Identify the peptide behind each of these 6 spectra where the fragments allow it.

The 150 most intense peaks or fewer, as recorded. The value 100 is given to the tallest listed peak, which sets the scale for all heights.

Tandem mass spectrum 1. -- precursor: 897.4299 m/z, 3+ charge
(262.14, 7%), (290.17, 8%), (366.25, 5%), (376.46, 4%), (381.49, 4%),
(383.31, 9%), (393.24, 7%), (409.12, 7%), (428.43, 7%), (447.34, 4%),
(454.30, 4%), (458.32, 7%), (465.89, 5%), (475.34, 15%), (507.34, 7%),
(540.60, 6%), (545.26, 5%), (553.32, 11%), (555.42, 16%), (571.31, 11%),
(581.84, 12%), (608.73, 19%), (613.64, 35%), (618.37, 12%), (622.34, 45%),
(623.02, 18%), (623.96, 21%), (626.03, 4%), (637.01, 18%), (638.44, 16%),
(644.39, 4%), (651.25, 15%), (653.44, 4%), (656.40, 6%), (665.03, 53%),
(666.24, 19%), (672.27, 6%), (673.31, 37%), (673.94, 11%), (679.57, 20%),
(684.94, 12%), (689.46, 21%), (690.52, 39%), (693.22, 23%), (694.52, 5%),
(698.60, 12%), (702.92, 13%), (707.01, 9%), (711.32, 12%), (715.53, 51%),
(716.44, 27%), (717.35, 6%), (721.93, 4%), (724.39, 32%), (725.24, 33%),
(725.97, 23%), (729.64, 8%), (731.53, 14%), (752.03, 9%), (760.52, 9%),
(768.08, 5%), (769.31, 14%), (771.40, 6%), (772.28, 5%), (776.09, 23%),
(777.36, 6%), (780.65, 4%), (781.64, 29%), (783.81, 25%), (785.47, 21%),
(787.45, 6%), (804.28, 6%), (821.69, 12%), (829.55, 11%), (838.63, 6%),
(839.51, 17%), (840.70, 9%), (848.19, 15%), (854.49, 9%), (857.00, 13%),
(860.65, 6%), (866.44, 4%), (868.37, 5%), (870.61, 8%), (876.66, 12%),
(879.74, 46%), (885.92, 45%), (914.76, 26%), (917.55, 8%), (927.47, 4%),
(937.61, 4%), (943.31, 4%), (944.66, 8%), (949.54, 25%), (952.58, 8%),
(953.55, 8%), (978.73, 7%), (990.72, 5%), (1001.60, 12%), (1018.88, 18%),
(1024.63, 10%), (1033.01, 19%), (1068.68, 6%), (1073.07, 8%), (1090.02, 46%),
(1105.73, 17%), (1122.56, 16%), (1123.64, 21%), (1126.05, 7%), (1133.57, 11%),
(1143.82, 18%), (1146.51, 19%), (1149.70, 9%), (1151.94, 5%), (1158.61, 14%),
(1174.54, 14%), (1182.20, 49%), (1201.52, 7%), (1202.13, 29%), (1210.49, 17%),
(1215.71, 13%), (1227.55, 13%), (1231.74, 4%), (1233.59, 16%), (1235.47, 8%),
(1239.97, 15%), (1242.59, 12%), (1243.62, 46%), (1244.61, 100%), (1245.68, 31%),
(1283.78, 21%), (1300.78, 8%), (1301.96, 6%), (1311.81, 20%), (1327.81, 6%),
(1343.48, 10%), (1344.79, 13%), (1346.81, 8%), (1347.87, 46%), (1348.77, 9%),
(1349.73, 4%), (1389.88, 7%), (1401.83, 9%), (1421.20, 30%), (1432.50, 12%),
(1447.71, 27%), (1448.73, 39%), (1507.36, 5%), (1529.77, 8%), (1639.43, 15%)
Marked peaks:
y4	447.34
b4	454.30
y11^2	622.34
b12-H2O^2	665.03
y6-NH3	672.27
y12^2	673.31
b12^2	673.94
y6	689.46
b13-H2O^2	715.53
b13^2	724.39
y13^2	729.64
b7 or y7-NH3	785.47
y8	917.55
y17^2	953.55
b18^2	1001.60
b20^2	1122.56
y10	1146.51
b22^2	1201.52
b11 or y22^2	1233.59
y11	1243.62
y12	1344.79
b12	1346.81
b13	1447.71
Rank 1: HSTQPFSYLATLTPNDN(+0.98)INQASNR
Confidence: 0.50
Other contenders: HSTQPFSYLATLTPNDNIN(+0.98)QASNR (confidence 0.25); HSTQPFSYLATLTPNDNINQ(+0.98)ASNR (confidence 0.05)

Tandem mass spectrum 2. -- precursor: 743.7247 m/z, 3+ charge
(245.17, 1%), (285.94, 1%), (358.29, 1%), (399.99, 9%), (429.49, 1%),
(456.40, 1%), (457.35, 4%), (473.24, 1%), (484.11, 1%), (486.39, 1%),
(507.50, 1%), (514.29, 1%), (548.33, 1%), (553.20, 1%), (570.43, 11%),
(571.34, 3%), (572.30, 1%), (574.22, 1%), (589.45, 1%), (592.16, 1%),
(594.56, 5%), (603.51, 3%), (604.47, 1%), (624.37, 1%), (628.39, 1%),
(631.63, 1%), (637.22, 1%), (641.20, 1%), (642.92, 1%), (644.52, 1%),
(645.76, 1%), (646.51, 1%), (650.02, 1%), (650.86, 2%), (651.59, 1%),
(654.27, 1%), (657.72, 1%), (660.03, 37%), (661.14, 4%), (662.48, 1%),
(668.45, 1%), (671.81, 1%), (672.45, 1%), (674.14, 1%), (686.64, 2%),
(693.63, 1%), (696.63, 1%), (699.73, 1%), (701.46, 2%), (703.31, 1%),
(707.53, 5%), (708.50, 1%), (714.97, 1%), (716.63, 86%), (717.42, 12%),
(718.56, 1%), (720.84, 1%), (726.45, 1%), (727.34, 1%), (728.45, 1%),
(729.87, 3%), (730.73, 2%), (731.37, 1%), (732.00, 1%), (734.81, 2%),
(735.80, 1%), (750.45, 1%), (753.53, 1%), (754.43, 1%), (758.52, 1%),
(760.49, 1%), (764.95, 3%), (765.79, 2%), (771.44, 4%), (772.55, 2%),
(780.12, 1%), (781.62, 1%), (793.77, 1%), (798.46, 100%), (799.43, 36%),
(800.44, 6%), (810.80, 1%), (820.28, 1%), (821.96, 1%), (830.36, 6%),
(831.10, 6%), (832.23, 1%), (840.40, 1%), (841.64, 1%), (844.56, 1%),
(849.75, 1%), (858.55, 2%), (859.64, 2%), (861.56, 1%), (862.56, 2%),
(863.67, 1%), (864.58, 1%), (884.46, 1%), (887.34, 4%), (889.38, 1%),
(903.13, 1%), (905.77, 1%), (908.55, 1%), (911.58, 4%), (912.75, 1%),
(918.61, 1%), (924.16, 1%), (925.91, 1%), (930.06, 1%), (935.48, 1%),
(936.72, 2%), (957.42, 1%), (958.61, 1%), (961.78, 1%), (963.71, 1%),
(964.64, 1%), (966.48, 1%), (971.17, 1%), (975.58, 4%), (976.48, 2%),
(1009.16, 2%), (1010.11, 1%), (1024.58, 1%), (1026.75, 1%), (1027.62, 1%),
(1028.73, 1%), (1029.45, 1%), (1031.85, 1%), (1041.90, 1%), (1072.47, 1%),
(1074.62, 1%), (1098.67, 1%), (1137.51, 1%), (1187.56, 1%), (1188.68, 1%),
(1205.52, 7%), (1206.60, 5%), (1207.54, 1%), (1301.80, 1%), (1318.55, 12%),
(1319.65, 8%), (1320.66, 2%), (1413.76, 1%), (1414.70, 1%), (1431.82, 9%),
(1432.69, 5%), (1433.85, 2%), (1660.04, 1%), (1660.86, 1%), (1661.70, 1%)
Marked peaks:
y7^2	399.99
b4	457.35
y5	570.43
b6	571.34
b6 M+1	572.30
b12^2	603.51
b13^2	660.03
y6	701.46
b14-H2O^2	707.53
b14^2	716.63
y13^2	729.87
b15^2	764.95
b8	771.44
b8 M+1	772.55
y7	798.46
y7 M+1	799.43
y17^2	887.34
y8	911.58
y8 M+1	912.75
b12	1205.52
b12 M+1	1206.60
b13	1318.55
b13 M+1	1319.65
b14	1431.82
b14 M+1	1432.69
Rank 1: N(+0.98)EIVGGTVSPSYILPMPGLQR
Confidence: 0.95

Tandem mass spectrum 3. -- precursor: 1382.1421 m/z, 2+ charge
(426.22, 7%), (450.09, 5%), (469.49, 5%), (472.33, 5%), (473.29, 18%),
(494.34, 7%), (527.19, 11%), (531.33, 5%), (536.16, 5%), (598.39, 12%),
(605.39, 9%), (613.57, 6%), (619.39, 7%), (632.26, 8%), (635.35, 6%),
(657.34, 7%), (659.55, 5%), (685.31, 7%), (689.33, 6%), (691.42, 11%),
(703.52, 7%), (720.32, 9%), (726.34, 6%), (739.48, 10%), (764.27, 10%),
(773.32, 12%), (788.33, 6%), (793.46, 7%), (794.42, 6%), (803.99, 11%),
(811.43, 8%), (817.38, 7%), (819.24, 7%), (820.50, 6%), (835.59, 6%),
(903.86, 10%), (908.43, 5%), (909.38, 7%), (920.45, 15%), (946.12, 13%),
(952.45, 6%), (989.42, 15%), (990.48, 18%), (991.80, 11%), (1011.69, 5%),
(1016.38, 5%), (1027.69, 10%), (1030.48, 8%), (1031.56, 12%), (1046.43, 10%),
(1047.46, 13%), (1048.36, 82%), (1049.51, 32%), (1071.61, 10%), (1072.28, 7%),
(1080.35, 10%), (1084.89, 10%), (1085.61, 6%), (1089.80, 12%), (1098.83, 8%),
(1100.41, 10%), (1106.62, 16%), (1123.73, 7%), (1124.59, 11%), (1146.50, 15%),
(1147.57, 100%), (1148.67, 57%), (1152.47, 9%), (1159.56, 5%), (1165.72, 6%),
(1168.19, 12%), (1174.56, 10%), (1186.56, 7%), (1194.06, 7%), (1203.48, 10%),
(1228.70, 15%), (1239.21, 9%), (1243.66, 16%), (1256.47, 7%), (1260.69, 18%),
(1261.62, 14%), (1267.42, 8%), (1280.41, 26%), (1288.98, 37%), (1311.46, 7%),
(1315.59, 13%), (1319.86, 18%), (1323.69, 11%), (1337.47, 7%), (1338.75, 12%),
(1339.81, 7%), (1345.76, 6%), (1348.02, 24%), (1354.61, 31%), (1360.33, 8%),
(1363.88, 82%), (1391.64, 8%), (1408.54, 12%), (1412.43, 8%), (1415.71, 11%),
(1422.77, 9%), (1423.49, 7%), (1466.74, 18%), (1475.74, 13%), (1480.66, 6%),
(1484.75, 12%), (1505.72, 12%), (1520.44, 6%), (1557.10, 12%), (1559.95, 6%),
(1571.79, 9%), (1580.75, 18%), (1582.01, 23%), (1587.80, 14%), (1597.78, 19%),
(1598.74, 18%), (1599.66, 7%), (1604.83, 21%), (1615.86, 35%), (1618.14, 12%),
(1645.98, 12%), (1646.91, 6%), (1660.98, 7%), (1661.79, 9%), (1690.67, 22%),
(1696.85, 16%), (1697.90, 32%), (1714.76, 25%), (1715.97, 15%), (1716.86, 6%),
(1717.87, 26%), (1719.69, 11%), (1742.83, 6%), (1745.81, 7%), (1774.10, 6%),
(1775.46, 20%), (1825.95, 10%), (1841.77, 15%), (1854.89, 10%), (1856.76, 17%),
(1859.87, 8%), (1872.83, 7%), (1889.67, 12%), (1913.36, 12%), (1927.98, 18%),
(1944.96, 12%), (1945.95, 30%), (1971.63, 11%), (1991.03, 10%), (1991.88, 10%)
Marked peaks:
y4	473.29
y6	659.55
b8-H2O	685.31
b8	703.52
y7	773.32
b9	817.38
y8	920.45
b11	989.42
y10-H2O or y20^2	1030.48
y10-NH3	1031.56
b12	1046.43
y10	1048.36
y10 M+1	1049.51
y11	1147.57
y11 M+1	1148.67
b13	1159.56
y12-NH3	1243.66
b14-H2O	1256.47
y12	1260.69
y12 M+1	1261.62
y26^2	1288.98
b16-H2O	1484.75
b17-H2O	1597.78
b17	1615.86
b18-H2O	1696.85
b18-NH3	1697.90
b18	1714.76
b20-NH3	1825.95
y19-H2O	1927.98
y19	1945.95
Rank 1: SVSSAGDVNGDGLDDLIVGAFNADPDNK isolated at M+1
Confidence: 0.90

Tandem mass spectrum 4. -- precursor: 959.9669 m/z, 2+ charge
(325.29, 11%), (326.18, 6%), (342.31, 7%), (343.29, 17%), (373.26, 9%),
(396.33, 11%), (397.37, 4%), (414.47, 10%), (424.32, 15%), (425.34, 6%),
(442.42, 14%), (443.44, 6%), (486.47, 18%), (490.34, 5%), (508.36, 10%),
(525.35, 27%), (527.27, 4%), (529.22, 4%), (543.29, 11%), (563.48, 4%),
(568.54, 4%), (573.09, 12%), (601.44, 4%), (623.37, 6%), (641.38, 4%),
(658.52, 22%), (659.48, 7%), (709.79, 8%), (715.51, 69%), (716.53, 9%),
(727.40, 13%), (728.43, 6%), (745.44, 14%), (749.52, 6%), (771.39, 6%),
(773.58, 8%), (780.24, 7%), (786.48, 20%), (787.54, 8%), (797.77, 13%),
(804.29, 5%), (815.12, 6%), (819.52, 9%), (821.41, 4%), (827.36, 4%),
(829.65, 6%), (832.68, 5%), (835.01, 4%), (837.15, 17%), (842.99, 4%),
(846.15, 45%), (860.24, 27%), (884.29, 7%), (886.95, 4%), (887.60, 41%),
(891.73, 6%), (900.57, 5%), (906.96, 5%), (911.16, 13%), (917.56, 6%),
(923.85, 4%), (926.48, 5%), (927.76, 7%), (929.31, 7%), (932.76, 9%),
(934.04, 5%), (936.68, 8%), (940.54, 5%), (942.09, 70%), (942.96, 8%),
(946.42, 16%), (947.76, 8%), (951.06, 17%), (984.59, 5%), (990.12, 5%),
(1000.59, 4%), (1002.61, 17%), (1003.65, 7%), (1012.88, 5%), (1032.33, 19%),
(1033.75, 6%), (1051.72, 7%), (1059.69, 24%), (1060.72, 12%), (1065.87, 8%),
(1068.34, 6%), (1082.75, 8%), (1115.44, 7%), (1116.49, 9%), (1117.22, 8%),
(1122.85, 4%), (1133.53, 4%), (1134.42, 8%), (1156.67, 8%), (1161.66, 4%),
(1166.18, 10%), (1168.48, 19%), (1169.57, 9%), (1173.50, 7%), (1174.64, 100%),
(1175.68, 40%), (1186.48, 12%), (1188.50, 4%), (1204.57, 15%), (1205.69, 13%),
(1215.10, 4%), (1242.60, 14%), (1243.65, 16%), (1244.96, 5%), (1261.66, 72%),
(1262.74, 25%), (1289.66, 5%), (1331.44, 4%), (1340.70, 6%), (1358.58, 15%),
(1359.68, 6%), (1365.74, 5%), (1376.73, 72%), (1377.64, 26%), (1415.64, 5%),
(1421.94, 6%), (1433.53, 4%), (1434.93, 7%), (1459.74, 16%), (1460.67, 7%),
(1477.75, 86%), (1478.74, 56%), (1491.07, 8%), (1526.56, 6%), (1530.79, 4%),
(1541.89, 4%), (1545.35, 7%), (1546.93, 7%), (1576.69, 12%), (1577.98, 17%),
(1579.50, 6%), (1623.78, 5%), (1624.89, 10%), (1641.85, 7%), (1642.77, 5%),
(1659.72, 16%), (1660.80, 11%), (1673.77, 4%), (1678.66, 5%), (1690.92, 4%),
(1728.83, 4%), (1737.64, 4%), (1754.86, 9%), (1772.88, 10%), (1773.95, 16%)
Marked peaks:
b3-H2O	325.29
b3	343.29
y3	373.26
b4-H2O	424.32
b4	442.42
y4	486.47
b5-H2O	525.35
b5	543.29
y5	601.44
b6-NH3	641.38
y6	658.52
y6 M+1	659.48
y7	715.51
y7 M+1	716.53
b7-H2O	727.40
b7	745.44
y8	786.48
y8 M+1	787.54
y17-H2O^2	837.15
y17^2	846.15
y9	887.60
b9	917.56
parent-H2O^2	951.06
y10-H2O	984.59
y10	1002.61
y10 M+1	1003.65
y11	1059.69
y11 M+1	1060.72
b11-H2O	1115.44
b11-NH3	1116.49
b11	1133.53
y12-H2O	1156.67
y12	1174.64
y12 M+1	1175.68
b12-H2O	1186.48
b12	1204.57
b12 M+1	1205.69
y13-H2O or b13-H2O	1243.65
y13	1261.66
y13 M+1	1262.74
y14	1376.73
y14 M+1	1377.64
b15-H2O	1415.64
y15-H2O	1459.74
y15	1477.75
y15 M+1	1478.74
y16	1576.69
b17-H2O	1641.85
b17	1659.72
b17 M+1	1660.80
y17	1690.92
b18-H2O	1754.86
b18	1772.88
Rank 1: EVNVTDSN(+0.98)GDTAGGDLIIK
Confidence: 0.99

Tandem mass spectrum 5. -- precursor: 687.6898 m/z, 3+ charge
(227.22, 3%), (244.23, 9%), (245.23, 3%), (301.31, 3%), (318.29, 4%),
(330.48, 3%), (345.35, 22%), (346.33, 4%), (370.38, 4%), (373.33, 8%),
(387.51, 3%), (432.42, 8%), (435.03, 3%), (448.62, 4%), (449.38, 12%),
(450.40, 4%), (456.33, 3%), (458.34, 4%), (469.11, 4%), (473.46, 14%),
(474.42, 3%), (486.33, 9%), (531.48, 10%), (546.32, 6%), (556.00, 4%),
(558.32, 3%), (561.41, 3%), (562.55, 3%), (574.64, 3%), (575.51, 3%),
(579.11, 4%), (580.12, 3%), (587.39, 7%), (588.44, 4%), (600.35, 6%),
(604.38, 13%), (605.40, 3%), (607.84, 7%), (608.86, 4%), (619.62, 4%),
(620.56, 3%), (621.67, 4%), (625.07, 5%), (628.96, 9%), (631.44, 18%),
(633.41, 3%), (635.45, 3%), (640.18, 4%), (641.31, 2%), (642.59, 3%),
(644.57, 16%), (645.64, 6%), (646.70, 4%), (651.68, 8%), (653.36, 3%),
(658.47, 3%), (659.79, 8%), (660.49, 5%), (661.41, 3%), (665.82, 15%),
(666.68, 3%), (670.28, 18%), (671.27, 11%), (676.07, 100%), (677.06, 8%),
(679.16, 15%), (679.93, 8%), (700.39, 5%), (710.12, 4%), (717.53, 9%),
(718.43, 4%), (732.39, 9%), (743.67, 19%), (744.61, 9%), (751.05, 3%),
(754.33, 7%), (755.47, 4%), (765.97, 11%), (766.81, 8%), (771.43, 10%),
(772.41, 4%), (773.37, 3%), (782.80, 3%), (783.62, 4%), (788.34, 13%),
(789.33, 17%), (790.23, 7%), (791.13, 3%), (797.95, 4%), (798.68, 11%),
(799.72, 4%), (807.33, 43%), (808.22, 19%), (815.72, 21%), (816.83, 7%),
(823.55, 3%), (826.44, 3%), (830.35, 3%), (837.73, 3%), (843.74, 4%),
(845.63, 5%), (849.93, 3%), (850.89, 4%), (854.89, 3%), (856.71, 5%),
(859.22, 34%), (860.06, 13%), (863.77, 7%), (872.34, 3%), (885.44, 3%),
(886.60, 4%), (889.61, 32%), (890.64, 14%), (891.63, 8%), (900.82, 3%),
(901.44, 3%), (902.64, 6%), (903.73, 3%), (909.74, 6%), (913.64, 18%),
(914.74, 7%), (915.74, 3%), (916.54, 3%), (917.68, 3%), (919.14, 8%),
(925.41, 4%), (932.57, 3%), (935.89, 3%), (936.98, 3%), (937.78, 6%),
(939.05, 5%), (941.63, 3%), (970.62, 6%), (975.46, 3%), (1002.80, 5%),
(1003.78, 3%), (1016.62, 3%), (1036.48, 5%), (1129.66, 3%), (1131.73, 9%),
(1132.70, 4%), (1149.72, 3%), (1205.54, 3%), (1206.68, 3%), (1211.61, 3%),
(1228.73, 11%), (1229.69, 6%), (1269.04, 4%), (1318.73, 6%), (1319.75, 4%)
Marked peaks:
y2	244.23
b3	318.29
y3	345.35
y4	432.42
b4	449.38
b4 M+1	450.40
y5	531.48
b5	546.32
b6	633.41
y6	644.57
y6 M+1	645.64
b13^2	659.79
y13^2	665.82
b7	732.39
y7	743.67
y7 M+1	744.61
b15^2	765.97
y16^2	807.33
b16^2	815.72
y8	856.71
b17^2	859.22
y9	913.64
y9 M+1	914.74
b13	1318.73
b13 M+1	1319.75
Rank 1: STEMPSVMN(+0.98)GLGIVIVSTPK
Confidence: 0.95

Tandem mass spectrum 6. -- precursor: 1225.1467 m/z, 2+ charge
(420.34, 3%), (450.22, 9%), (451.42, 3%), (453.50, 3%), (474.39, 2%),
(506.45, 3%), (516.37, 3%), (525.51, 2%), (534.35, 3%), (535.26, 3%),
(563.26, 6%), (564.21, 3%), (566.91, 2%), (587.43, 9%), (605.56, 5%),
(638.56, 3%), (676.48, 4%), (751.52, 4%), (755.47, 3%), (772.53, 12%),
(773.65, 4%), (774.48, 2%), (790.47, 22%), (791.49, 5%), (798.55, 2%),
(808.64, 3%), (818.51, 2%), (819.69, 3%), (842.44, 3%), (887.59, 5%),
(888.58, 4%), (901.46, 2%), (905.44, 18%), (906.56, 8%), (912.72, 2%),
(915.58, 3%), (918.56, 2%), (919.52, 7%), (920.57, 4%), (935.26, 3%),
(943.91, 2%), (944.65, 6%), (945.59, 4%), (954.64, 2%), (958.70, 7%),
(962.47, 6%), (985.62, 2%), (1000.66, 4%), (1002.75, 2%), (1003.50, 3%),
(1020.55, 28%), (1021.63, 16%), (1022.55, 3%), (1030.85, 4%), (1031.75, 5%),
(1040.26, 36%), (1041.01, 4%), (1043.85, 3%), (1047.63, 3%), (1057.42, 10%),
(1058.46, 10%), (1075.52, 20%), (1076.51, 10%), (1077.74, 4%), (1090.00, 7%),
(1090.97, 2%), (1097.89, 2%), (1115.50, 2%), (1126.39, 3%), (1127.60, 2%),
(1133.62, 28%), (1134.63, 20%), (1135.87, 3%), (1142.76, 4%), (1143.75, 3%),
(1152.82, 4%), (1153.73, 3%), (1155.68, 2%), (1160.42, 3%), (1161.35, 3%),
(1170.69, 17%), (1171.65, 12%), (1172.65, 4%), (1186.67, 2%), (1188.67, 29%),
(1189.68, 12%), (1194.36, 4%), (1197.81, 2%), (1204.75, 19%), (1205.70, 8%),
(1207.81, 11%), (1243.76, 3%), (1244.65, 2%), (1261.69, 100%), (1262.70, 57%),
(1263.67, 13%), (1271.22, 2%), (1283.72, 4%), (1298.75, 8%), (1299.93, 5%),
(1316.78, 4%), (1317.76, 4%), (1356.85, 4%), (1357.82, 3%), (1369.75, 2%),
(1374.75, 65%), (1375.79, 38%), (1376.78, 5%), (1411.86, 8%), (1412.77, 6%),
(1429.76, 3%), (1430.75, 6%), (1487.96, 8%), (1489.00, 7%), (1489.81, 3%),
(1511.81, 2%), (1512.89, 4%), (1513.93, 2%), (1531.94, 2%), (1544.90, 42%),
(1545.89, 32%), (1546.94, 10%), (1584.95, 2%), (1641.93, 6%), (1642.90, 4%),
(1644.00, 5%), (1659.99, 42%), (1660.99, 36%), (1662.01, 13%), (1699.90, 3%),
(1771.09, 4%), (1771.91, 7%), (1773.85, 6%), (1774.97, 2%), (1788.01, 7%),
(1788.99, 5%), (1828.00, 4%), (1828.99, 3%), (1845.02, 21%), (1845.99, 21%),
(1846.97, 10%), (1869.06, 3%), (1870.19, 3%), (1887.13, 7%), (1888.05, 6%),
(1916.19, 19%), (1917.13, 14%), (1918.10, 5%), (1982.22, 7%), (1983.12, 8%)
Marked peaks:
y4	450.22
y4 M+1	451.42
b5-H2O	516.37
b5	534.35
y5	563.26
b6-H2O	587.43
y6	676.48
b8-H2O or y7-H2O	772.53
y7 or b8	790.47
y8-H2O	901.46
b9	905.44
b9 M+1	906.56
y8	919.52
y8 M+1	920.57
b10	962.47
y9-NH3	1003.50
y9	1020.55
y9 M+1	1021.63
y20^2	1040.26
a11	1047.63
b11-H2O	1057.42
b11-NH3	1058.46
b11	1075.52
b11 M+1	1076.51
y10	1133.62
y10 M+1	1134.63
b12-H2O	1170.69
y11-H2O	1186.67
b12	1188.67
b12 M+1	1189.68
y11	1204.75
y11 M+1	1205.70
y12-H2O	1243.76
y12	1261.69
y12 M+1	1262.70
b14-H2O	1298.75
b14-H2O M+1	1299.93
b14	1316.78
y13-H2O	1356.85
y13	1374.75
y13 M+1	1375.79
b15-H2O	1411.86
b15	1429.76
y14	1487.96
y14 M+1	1489.00
b16-H2O	1512.89
y15	1544.90
y15 M+1	1545.89
y16	1659.99
y16 M+1	1660.99
b18	1773.85
b18 M+1	1774.97
y17	1788.01
y17 M+1	1788.99
y18-NH3	1828.00
y18-NH3 M+1	1828.99
y18	1845.02
y18 M+1	1845.99
b19-H2O	1869.06
b19-H2O M+1	1870.19
b19	1887.13
b19 M+1	1888.05
y19	1916.19
y19 M+1	1917.13
Rank 1: IGTVYAGQN(+0.98)GIIGALTENLIDTSK
Confidence: 0.90
Other contenders: IGTVYAGQ(+0.98)NGIIGALTENLIDTSK (confidence 0.10)

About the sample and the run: Species in the dataset: Bathymodiolus thermophilus and Bathymodiolus azoricus. Conditions of this sample: material: gill tissue. The sample was digested using trypsin. Fragment masses are of low resolution, good to about 0.5 m/z.